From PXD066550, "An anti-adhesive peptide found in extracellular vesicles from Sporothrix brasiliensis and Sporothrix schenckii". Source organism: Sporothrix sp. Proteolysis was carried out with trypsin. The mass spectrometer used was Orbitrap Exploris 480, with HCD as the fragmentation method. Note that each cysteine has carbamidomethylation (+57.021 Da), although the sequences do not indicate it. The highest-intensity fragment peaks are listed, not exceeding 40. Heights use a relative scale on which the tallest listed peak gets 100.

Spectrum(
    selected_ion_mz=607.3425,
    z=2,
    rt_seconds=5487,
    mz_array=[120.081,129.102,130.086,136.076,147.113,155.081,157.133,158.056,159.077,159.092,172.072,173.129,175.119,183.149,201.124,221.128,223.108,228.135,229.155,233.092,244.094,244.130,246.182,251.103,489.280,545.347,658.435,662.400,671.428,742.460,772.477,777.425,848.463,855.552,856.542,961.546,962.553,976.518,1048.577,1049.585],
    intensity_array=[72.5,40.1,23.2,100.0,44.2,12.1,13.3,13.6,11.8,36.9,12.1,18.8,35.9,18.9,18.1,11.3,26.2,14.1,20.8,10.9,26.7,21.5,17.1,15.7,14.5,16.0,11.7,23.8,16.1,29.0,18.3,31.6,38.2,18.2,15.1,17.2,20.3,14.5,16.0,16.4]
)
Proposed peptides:
- [Carbamyl]-GGGNLNIWLVK (prob. 0.80)
Fragment assignments: [(147.11, "y1"), (246.18, "y2"), (545.35, "y4"), (658.44, "y5"), (772.48, "y6"), (158.06, "b2"), (129.10, "y1-H2O"), (130.09, "y1-NH3"), (229.16, "y2-NH3"), (159.09, "immonium W")]